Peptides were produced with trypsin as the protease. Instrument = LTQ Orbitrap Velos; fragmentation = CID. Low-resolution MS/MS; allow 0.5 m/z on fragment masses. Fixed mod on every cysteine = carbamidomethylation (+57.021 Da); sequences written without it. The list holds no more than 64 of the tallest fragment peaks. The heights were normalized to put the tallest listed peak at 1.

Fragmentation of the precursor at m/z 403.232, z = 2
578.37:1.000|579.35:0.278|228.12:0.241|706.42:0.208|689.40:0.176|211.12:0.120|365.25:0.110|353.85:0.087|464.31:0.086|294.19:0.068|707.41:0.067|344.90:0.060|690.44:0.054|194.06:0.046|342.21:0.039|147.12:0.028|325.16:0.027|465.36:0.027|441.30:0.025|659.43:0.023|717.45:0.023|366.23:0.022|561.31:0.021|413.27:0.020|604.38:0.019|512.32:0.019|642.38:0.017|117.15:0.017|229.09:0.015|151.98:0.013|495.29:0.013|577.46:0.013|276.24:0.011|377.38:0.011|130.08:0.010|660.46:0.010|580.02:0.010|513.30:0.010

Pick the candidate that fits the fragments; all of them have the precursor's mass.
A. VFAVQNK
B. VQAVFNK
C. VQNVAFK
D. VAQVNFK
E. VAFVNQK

Answer: C (VQNVAFK). Matched b and y ions by option: 4 for A, 6 for B, 12 for C, 6 for D and 4 for E.

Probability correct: 0.99
Annotation: y5 = 578.37; y5 13C = 579.35; b2 = 228.12; y6 = 706.42; y6-NH3 = 689.40; b2-NH3 = 211.12; y3 = 365.25; y6++ = 353.85; y4 = 464.31; y2 = 294.19; y6 13C = 707.41; y6-NH3 13C = 690.44; b3 = 342.21; y1 = 147.12; b3-NH3 = 325.16; y4 13C = 465.36; b4 = 441.30; b6 = 659.43; y3 13C = 366.23; y5-NH3 = 561.31; b5 = 512.32; b6 13C = 660.46